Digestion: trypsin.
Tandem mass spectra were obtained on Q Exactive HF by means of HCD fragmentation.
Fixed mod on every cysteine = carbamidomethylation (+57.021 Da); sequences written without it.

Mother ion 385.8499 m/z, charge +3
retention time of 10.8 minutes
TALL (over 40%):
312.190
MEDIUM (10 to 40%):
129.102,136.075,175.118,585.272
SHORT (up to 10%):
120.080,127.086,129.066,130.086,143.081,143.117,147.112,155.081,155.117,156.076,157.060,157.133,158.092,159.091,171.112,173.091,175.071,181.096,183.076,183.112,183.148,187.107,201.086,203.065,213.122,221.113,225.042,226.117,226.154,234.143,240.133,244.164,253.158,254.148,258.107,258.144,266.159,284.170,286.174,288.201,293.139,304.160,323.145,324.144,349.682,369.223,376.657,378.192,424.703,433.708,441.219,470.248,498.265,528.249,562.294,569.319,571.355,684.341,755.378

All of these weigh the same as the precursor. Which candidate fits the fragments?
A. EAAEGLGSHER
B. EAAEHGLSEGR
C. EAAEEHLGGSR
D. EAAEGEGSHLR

A: EAAEGLGSHER. b and y ions that find a matching peak: 11 for A, 5 for B, 4 for C and 7 for D.

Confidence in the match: very high
Peak identities: y1 = 175.118; y2 = 304.160; y3 = 441.219; y3++ = 221.113; y4 = 528.249; y5 = 585.272; y5++ = 293.139; y6++ = 349.682; y7 = 755.378; y7++ = 378.192; b2 = 201.086; y1-NH3 = 158.092; y8-H2O++ = 433.708; b2-H2O = 183.076; a2 = 173.091; int. LGS-H2O = 240.133; int. AEG = 258.107; int. LGS = 258.144